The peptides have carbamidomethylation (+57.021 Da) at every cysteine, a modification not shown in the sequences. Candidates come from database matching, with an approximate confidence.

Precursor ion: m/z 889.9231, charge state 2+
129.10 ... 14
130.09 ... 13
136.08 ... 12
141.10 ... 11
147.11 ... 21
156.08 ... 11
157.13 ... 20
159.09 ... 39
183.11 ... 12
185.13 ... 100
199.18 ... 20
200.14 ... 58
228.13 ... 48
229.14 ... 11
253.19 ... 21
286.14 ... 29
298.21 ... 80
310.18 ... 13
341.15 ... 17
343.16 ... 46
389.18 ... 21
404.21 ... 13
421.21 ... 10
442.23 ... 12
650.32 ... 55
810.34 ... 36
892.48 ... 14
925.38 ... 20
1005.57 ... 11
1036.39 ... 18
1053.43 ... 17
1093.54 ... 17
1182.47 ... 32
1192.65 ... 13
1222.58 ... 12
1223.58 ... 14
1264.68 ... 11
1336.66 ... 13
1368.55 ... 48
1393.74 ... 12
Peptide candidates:
1. IALIWEQDCPDQYK (confidence 99%)
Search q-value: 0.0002
Observed mass: 1777.832 Da
Order not shown by the fragments: I1-A2, P10-Q12
Matched peaks:
- 129.10: y1-H2O
- 130.09: y1-NH3
- 136.08: imm(Y)
- 147.11: y1
- 157.13: a2
- 159.09: imm(W)
- 185.13: b2
- 298.21: b3
- 310.18: y2
- 341.15: internal PDQ
- 421.21: y3-NH3
- 650.32: y5
- 810.34: y6
- 925.38: y7
- 1053.43: y8
- 1182.47: y9
- 1368.55: y10

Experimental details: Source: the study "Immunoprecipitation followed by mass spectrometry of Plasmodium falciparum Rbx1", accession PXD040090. Species: Plasmodium falciparum 3D7. The digestion used trypsin. Spectra were recorded on Q Exactive HF using HCD fragmentation.